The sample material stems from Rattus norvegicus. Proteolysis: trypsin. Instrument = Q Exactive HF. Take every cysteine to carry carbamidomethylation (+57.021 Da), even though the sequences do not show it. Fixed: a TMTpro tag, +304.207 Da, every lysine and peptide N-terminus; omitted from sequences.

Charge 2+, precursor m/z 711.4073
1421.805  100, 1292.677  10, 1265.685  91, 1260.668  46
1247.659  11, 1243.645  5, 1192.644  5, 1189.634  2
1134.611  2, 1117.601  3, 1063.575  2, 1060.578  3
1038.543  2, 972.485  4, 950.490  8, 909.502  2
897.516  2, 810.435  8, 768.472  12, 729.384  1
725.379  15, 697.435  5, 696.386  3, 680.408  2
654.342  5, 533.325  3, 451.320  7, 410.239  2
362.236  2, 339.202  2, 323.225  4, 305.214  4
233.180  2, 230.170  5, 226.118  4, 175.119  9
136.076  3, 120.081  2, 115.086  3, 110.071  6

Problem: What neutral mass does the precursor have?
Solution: 1420.800 Da, calculated as (m/z − 1.00728) × 2.

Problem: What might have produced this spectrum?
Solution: GYEAPQIALR
Confidence: confident, 99%

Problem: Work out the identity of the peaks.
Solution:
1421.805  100 p+, 1292.677  10 unassigned, 1265.685  91 unassigned, 1260.668  46 unassigned
1247.659  11 unassigned, 1243.645  5 unassigned, 1192.644  5 unassigned, 1189.634  2 unassigned
1134.611  2 b8+, 1117.601  3 unassigned, 1063.575  2 b7+, 1060.578  3 y9+
1038.543  2 unassigned, 972.485  4 unassigned, 950.490  8 b6+, 909.502  2 unassigned
897.516  2 y8+, 810.435  8 unassigned, 768.472  12 y7+, 729.384  1 unassigned
725.379  15 b4+, 697.435  5 y6+, 696.386  3 unassigned, 680.408  2 y6-NH3+
654.342  5 b3+, 533.325  3 unassigned, 451.320  7 unassigned, 410.239  2 unassigned
362.236  2 b1+, 339.202  2 unassigned, 323.225  4 unassigned, 305.214  4 cleaved tag
233.180  2 unassigned, 230.170  5 unassigned, 226.118  4 unassigned, 175.119  9 y1+
136.076  3 Y immonium, 120.081  2 unassigned, 115.086  3 unassigned, 110.071  6 unassigned

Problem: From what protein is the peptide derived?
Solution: Calcium binding protein 39-like (Cab39l, F7FIZ4), residues 132 to 141; number of other genes with the same peptide: 1.